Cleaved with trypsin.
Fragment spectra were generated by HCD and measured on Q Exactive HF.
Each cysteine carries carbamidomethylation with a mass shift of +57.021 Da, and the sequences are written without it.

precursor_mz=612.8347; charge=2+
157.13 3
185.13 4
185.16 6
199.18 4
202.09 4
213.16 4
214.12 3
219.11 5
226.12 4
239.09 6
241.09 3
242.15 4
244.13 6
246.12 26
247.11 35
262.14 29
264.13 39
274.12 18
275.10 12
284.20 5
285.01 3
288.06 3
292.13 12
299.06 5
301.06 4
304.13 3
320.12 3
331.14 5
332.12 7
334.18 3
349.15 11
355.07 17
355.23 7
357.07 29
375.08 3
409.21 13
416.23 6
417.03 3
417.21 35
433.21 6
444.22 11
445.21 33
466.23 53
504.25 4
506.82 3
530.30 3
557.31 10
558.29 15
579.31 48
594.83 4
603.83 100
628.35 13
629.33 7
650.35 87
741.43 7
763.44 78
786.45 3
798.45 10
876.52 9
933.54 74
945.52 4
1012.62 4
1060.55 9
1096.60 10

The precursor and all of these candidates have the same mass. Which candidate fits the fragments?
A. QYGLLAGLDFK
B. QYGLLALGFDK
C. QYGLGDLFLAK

Answer: B

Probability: 99%
Labelled peaks: 262.14 [y2 +DK], 409.21 [y3 +F], 466.23 [y4 +G], 579.31 [y5 +L], 650.35 [y6 +A], 763.44 [y7 +L], 876.52 [y8 +L], 933.54 [y9 +G], 1096.60 [y10 +Y], 292.13 [b2 +QY], 349.15 [b3 +G], 244.13 [y2-H2O], 274.12 [b2-H2O], 275.10 [b2-NH3], 331.14 [b3-H2O], 332.12 [b3-NH3], 444.22 [b4-H2O], 445.21 [b4-NH3], 557.31 [b5-H2O], 558.29 [b5-NH3], 628.35 [b6-H2O], 629.33 [b6-NH3], 741.43 [b7-H2O], 798.45 [b8-H2O], 945.52 [b9-H2O], 1060.55 [b10-H2O], 264.13 [a2], 603.83 [precursor-H2O++], 157.13 [LA-CO internal], 185.13 [LA internal], 242.15 [ALG internal], 284.20 [GLL internal], 320.12 [GFD internal], 334.18 [YGL internal], 355.23 [GLLA internal], 433.21 [LGFD internal]